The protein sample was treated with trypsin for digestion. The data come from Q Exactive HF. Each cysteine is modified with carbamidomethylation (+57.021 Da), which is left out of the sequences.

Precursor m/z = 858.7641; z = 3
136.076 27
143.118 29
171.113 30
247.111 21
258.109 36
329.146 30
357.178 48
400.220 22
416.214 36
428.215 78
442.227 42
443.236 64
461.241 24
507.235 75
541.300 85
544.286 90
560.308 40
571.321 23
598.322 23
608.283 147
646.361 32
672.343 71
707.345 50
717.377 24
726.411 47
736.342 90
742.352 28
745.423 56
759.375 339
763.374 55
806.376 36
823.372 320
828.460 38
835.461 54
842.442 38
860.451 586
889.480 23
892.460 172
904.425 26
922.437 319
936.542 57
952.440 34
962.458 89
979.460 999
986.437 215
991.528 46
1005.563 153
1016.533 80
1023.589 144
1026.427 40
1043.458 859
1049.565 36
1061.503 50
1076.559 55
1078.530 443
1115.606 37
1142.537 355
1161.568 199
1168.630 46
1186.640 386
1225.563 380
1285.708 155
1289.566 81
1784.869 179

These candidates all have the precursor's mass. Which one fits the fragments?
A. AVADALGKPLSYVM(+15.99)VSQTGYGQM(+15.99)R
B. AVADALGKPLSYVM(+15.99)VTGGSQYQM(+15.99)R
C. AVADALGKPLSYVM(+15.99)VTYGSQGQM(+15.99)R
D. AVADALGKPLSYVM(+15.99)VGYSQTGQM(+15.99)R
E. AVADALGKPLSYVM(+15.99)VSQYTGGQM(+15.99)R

D, peptide AVADALGKPLSYVM(+15.99)VGYSQTGQM(+15.99)R. The b and y ions that match come to 14 for A, 13 for B, 14 for C, 18 for D and 14 for E.

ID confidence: near certain, 99%
Peaks accounted for:
m/z 979.46: y9-CH4SO
m/z 1043.46: y9
m/z 1078.53: y10-CH4SO
m/z 1186.64: b12
m/z 1225.56: y11-CH4SO
m/z 1142.54: y10
m/z 759.38: y7-CH4SO
m/z 823.37: y7
m/z 922.44: y8-CH4SO
m/z 986.44: y8
m/z 1784.87: y16-CH4SO
m/z 1285.71: b13
m/z 1005.56: b11-H2O
m/z 608.28: y5
m/z 1023.59: b11
m/z 736.34: y6
m/z 544.29: y5-CH4SO
m/z 541.30: b6
m/z 1289.57: y11
m/z 428.22: b5
m/z 507.24: y4
m/z 672.34: y6-CH4SO
m/z 443.24: y4-CH4SO
m/z 936.54: b10
m/z 707.35: int. PLSYVM(+15.99)
m/z 357.18: b4
m/z 726.41: b8
m/z 1168.63: b12-H2O
m/z 560.31: int. PLSYV
m/z 1026.43: y9-NH3
m/z 258.11: int. ADA
m/z 171.11: b2
m/z 143.12: a2
m/z 136.08: imm Y
m/z 461.24: int. PLSY
m/z 598.32: b7
m/z 400.22: a5
m/z 247.11: int. VM(+15.99)